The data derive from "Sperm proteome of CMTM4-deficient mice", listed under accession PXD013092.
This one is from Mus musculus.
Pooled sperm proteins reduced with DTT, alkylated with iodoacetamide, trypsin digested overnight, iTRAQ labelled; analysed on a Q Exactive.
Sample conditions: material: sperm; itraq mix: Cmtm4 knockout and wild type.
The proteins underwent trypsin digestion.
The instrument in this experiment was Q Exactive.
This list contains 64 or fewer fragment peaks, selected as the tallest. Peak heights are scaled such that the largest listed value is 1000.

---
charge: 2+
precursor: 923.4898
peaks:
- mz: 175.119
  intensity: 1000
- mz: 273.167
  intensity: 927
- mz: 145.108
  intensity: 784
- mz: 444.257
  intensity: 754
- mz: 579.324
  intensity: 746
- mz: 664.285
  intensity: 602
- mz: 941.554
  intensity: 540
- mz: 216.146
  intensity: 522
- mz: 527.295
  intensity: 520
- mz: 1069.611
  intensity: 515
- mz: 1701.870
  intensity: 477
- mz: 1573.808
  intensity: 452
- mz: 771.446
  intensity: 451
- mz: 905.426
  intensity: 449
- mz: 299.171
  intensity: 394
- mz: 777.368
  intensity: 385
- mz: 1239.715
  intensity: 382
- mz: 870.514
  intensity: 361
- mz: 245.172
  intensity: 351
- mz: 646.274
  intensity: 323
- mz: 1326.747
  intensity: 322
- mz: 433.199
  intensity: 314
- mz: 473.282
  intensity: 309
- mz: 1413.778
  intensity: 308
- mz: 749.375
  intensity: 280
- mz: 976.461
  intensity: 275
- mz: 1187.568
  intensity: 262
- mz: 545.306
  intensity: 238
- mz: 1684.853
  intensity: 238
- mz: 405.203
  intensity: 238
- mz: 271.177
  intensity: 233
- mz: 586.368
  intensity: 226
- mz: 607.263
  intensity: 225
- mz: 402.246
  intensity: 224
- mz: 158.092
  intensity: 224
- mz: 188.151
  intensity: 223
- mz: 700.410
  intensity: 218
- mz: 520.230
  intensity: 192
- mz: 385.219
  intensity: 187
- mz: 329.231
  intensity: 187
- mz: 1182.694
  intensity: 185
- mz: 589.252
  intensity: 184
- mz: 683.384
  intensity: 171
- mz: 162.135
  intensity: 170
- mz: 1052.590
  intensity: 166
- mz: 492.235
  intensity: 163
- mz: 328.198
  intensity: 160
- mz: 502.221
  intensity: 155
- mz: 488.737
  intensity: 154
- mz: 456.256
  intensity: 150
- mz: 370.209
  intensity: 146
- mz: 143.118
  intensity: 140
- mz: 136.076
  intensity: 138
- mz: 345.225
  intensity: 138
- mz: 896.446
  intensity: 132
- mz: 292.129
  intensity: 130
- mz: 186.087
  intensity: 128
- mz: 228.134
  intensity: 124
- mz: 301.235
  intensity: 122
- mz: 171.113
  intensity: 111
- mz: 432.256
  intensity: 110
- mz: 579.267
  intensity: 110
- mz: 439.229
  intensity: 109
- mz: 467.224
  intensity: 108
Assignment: (+144.10)-QC(+57.02)SSGLQAVANIAGGIR [99%]
Bond coverage: 15 of 16
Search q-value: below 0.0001
Measured neutral mass: 1844.965 Da
Order taken from the database: G15-I16
Fragment matches: 175.119 -> y1 | 273.167 -> b1 | 145.108 -> whole tag | 664.285 -> b5 | 941.554 -> y10 | 1069.611 -> y11 | 1573.808 -> y16 | 771.446 -> y8 | 905.426 -> b7 | 299.171 -> int. GLQ | 777.368 -> b6 | 1239.715 -> y13 | 870.514 -> y9 | 245.172 -> a1 | 646.274 -> b5-H2O | 1326.747 -> y14 | 433.199 -> b2 | 473.282 -> y5 | 1413.778 -> y15 | 749.375 -> a6 | 976.461 -> b8 | 405.203 -> a2 | 271.177 -> y2-NH3 | 586.368 -> y6 | 607.263 -> b4 | 402.246 -> y4 | 158.092 -> y1-NH3 | 700.410 -> y7 | 520.230 -> b3 | 385.219 -> y4-NH3 | 1182.694 -> y12 | 589.252 -> b4-H2O | 683.384 -> y7-NH3 | 1052.590 -> y11-NH3 | 492.235 -> a3 | 328.198 -> y3-NH3 | 502.221 -> b3-H2O | 456.256 -> y5-NH3 | 370.209 -> int. GLQA | 143.118 -> int. GL-CO | 345.225 -> y3 | 186.087 -> int. AN | 228.134 -> int. NI | 171.113 -> int. GL | 579.267 -> a4